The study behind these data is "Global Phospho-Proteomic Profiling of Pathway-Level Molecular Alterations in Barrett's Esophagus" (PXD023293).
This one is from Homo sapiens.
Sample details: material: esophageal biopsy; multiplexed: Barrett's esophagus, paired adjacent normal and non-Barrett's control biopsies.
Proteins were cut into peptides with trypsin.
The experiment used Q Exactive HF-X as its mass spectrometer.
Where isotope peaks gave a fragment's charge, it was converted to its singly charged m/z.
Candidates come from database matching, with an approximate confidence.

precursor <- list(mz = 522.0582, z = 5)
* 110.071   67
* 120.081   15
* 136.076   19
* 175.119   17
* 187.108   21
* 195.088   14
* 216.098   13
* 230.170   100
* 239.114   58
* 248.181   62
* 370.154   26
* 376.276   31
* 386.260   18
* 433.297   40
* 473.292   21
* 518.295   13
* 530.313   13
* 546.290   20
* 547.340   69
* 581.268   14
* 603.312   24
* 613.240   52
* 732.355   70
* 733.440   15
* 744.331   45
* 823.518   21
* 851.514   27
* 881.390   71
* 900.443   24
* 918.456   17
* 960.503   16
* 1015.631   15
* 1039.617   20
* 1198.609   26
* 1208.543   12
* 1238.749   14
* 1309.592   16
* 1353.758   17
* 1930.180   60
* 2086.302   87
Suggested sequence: THMQDLK(+229.16)DVTNNVHYENYR
Reliability: confident
Modifications: a TMT 6/10/11-plex tag on K7; Elemental formula: C109[13C]4H173N32[15N]O36S; Precursor mass error: -0.0 ppm; Intensity explained: 40%; Precursor neutral mass: 2605.255 Da
Marked peaks: 175.12 = y1; 581.27 = y4; 744.33 = y5; 881.39 = y6; 1208.54 = y9; 1309.59 = y10; 239.11 = b2; 370.15 = b3; 613.24 = b5; 1198.61 = b8; 110.07 = Imm-H; 136.08 = Imm-Y; 230.17 = cleaved tag